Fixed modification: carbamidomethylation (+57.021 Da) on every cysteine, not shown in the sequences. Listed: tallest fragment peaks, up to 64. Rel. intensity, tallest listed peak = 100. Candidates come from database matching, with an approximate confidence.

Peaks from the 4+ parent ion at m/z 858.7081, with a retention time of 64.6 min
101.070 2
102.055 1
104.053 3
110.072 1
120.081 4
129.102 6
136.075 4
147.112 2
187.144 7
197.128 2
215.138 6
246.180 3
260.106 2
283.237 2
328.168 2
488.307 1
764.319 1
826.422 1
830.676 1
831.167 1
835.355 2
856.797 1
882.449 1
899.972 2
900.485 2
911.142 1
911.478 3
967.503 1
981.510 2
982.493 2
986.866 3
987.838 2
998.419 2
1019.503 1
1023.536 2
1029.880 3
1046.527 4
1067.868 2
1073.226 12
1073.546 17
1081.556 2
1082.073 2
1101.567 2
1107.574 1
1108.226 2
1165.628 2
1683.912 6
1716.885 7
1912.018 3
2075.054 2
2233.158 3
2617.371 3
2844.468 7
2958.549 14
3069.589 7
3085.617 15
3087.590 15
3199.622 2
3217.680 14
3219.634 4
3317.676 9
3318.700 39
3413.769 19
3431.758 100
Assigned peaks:
3431.758,parent
3318.700,y29
2958.549,y26
3217.680,y28
1073.226,y28+++
2844.468,y25
3069.589,y27-NH3
187.144,a2
129.102,y1-H2O
215.138,b2
1683.912,y15
136.075,immonium Y
104.053,immonium M
246.180,y2
2617.371,y23
1912.018,y17
2233.158,y20
911.478,y24+++ M+1
986.866,y26+++
197.128,b2-H2O
147.112,y1
1081.556,y19++
899.972,y16++
3199.622,y28-H2O
101.070,immonium Q
328.168,b3-H2O
102.055,immonium E
488.307,y4
911.142,y24+++
Proposed sequence: ITMQNLNDRLASYLDKVRALEQANGELEVK (90%)
Mods: none; Chemical formula: C147H247N43O49S; Error: +4.5 ppm; Protein match: Keratin, type I cytoskeletal 19 (Krt19, P19001); Residues: 85-114; Taxon: Mus musculus; Observed mass: 3430.803 Da; Order not shown by the fragments: M3-Q4, D8-L10, S12-Y13, K16-E26, L27-E28

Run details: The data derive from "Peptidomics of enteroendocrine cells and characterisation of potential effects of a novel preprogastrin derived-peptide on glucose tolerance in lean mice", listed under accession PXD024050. This one is from Mus musculus. The protein sample was treated with trypsin for digestion. The instrument was Q Exactive.